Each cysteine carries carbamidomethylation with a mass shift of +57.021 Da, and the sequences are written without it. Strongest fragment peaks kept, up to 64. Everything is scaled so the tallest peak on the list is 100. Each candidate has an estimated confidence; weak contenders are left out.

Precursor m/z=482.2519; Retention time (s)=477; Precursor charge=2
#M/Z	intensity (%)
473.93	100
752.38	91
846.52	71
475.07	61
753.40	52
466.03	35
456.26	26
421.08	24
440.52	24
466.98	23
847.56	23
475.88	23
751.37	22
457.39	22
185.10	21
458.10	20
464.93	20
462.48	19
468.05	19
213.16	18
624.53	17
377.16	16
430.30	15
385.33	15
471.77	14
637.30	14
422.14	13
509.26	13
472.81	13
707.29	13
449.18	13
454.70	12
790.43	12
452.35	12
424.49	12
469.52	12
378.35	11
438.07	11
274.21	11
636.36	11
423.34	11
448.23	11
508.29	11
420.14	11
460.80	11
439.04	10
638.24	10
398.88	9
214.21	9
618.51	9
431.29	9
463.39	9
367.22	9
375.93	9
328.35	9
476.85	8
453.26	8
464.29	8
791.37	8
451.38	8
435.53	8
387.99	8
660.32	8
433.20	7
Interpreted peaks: 274.21 is y2 +VR, 508.29 is y4 +SM[Oxidation], 636.36 is y6 +GA, 751.37 is y7 +D, 433.20 is y8++ +I, 213.16 is b2 +VI, 456.26 is b5 +DGA, 367.22 is b4-H2O, 185.10 is a2
Hits: {"VIDGASM[Oxidation]VR": "confident"}
Calculated mass: 962.4855 Da; Precursor error: +3.9 ppm; Intensity explained: 11%; Cleavages seen: 5 of 8; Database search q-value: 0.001; Protein: Dihydrolipoamide acetyltransferase component of pyruvate dehydrogenase complex (LINF_050006700, A0A6L0WHQ2); Position in protein: 449-457; Protein's organism: Leishmania infantum

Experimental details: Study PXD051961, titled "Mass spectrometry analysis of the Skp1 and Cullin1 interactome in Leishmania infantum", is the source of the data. Sample origin: Leishmania infantum. Conditions of this sample: material: promastigote cells; genotype: 3xmyc-mCherry::CUL1 tagged; treatment: anti-myc pull-down, bait CUL1; extract: anti-myc immunoprecipitate, on-bead tryptic digest. Protease used: trypsin. Spectra were acquired by CID fragmentation; the instrument was LTQ Orbitrap Velos. Fragments were measured at unit resolution, so match them within 0.5 m/z.